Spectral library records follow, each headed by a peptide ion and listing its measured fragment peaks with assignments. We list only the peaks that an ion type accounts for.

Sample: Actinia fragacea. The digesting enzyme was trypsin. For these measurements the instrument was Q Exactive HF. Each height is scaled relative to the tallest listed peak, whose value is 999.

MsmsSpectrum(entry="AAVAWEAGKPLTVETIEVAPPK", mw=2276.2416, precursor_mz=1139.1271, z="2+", peak_mz=[129.102, 159.092, 186.123, 242.149, 244.165, 257.161, 258.123, 285.191, 313.186, 316.129, 323.208, 341.217, 387.166, 412.254, 458.204, 471.271, 499.266, 511.325, 610.297, 628.309, 640.363, 699.344, 753.901, 756.365, 762.906, 810.441, 884.465, 983.034, 983.540, 1183.655, 1393.791, 1423.752, 1578.910, 1579.917, 1637.901, 1649.952, 1650.944, 1766.933, 1778.989, 1779.989, 1866.007, 1937.041], height=[56, 32, 37, 148, 139, 50, 59, 30, 178, 36, 52, 999, 80, 170, 35, 65, 70, 34, 29, 147, 49, 121, 78, 66, 40, 47, 113, 38, 69, 35, 489, 29, 82, 86, 44, 75, 98, 36, 34, 50, 39, 131], assignment=["y1-H2O", "imm. W", "internal GK", "b3", "y2", "internal AGK", "internal AW", "a4", "b4", "internal WE", "y3-H2O", "y3", "internal AWE", "y4", "internal AWEA", "a5", "b5", "y5", "b6-H2O", "b6", "y6", "b7", "b15-H2O^2+", "b8", "b15^2+", "b16-H2O^2+", "b9", "y18^2+", "y9", "y11", "y13", "b14", "y15", "y15 iso1", "b16", "y16", "y16 iso1", "b17", "y17", "y17 iso1", "b18", "b19"])
ID confidence: confident, 99%